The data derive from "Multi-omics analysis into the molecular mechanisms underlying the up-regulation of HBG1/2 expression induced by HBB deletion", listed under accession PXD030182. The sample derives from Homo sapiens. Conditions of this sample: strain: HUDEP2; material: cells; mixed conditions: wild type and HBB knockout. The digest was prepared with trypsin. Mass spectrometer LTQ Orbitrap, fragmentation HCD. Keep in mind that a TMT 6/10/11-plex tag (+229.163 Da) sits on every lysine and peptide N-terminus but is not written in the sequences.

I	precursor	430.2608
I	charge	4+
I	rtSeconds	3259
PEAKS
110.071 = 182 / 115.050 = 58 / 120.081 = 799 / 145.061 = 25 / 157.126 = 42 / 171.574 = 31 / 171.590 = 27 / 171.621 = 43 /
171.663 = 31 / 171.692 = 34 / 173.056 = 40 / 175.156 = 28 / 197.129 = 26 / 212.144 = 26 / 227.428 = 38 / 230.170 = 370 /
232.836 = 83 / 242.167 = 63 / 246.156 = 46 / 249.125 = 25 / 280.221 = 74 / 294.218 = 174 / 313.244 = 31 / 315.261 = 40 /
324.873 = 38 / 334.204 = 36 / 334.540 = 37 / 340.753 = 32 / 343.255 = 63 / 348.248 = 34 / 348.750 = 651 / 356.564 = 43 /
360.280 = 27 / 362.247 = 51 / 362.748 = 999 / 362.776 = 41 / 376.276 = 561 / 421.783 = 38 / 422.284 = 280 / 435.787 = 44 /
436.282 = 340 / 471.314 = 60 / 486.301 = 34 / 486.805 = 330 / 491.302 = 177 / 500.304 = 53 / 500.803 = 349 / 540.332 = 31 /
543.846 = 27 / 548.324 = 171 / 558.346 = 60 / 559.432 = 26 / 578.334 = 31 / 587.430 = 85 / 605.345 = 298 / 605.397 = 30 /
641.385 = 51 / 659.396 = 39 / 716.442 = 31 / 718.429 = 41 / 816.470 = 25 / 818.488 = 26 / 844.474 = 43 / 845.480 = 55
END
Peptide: KHFELGGDK, 99%
Formula: C70[13C]12H131N16[15N]3O20
Calculated mass: 1717.0131 Da
Precursor error: +0.6 ppm
Cleavages seen: 8 of 8
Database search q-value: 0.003
Observed mass: 1717.014 Da
Order not shown by the fragments: none
Identified fragments: 362.748 b2++, 120.081 Imm-F, 376.276 y1, 230.170 tag ion, 500.803 b4++, 436.282 b3++, 605.345 y4, 110.071 Imm-H, 491.302 y2, 294.218 b1++, 548.324 y3, 587.430 b1, 242.167 b2+++, 115.050 int GG, 246.156 y2++, 718.429 y5, 173.056 int GD, 334.540 b4+++ isotope, 334.204 b4+++, 559.432 a1, 145.061 int GD-CO